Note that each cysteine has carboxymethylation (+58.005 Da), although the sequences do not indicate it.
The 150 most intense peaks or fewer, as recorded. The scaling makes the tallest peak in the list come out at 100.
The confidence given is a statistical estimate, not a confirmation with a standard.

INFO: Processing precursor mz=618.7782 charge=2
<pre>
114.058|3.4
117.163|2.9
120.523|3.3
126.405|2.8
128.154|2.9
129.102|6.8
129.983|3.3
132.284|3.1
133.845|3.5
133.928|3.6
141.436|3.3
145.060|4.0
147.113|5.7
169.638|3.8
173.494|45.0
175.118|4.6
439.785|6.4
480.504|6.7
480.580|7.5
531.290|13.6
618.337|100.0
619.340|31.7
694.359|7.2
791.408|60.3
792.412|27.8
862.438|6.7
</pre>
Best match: GSDDAPYSPTAR - confident, 99%
Mods: none | Elemental formula: C51H77N15O21 | Monoisotopic mass: 1235.5418 Da | Mass error: +0.0 ppm | Intensity explained: 34% | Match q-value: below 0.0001 | Species: Homo sapiens | Neutral mass: 1235.542 Da | Residues the ladder does not order: G1-S2, S8-A11
Fragment assignments:
b2: 145.060
y1: 175.118
y5: 531.290
y6: 694.359
y7: 791.408
y7 M+1: 792.412
y8: 862.438

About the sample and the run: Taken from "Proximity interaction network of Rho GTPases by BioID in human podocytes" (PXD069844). Sample organism: Homo sapiens. BioID proximity labelling in immortalized human podocytes with BirA-tagged RhoA, Rac1 and Cdc42 baits. Baits cover wild-type, nucleotide-free and constitutively active forms to map interactors of each nucleotide state. Experimental condition: material: immortalized podocytes, streptavidin pulldown. The protein sample was treated with trypsin for digestion. These spectra were measured on Orbitrap Fusion.